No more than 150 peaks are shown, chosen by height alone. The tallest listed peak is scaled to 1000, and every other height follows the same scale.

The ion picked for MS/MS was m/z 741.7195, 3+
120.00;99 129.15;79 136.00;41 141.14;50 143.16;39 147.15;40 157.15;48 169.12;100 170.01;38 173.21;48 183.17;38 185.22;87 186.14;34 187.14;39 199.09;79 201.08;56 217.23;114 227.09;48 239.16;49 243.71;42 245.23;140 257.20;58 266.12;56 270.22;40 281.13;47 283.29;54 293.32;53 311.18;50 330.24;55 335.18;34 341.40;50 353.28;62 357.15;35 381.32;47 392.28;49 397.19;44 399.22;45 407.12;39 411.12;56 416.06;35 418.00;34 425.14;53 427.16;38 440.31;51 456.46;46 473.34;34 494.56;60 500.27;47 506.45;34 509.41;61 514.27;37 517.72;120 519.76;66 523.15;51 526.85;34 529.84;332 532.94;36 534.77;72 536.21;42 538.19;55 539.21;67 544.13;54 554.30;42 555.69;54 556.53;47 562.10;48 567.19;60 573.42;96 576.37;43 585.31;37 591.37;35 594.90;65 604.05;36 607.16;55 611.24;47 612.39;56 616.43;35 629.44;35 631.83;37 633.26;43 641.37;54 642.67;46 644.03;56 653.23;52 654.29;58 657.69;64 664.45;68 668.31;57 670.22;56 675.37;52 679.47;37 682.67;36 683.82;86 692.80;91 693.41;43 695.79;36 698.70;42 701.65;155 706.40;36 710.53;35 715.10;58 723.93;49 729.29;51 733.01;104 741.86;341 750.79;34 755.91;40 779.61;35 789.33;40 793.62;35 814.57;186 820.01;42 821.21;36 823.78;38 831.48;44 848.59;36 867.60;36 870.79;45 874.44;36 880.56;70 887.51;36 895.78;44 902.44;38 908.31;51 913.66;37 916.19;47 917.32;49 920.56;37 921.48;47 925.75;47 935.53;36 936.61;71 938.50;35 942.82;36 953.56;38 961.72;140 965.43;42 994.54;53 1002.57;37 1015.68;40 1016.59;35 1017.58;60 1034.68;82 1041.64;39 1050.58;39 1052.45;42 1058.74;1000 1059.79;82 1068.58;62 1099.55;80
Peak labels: y5 573.42, y6 +Q 701.65, y7 +L 814.57, y8 +F 961.72, y9 +P 1058.74, y9++ 529.84, b2 +QK 257.20, b8 965.43, b9 +S 1052.45, b9-H2O++ 517.72, y9 iso1 1059.79
Candidate sequences:
1. QKS[Phospho]EEPSVSIPFLQTALLR, 0.80
2. QKSEEPS[Phospho]VSIPFLQTALLR, 0.15
These differ only in where the modification sits.
From protein: Centrosomal protein of 170 kDa (CEP170, Q5SW79)
Residues: 444-462
Protein's organism: Homo sapiens

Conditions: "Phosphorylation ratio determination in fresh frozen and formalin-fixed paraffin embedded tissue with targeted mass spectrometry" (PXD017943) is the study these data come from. Species of origin: Homo sapiens. Experimental condition: material: fresh frozen brain tissue; clinical group: glioblastoma multiforme. Analysis was carried out on Orbitrap Fusion Lumos. Fragment tolerance: 0.5 m/z.